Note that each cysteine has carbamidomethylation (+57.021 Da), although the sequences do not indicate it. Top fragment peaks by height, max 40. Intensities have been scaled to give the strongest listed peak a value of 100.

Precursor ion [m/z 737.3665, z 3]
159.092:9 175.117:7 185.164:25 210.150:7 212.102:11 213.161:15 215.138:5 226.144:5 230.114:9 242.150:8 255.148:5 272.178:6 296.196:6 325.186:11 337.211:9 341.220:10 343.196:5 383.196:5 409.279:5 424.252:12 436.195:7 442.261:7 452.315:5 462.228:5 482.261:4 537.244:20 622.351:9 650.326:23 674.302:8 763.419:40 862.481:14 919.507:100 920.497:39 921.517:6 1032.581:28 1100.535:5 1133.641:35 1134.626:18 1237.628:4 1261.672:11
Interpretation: WLNDPSFIHAELIPDSAER
Confidence in the match: 60%
Neutral mass: 2209.078 Da
Labelled peaks: 175.117 is y1 +R, 462.228 is y4 +SAE, 674.302 is y6 +PD, 1237.628 is y11, 272.178 is a2, 159.092 is imm W
Likely co-fragmented peptide: VLQTLGVLLTTCR [z=2] - 213.161 is b2, 341.220 is b3, 436.195 is y3, 537.244 is y4, 650.326 is y5, 862.481 is y7, 919.507 is y8, 1032.581 is y9, 1133.641 is y10

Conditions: Taxonomy: Homo sapiens. Proteins were proteolysed with trypsin. The mass spectrometer was Q Exactive HF.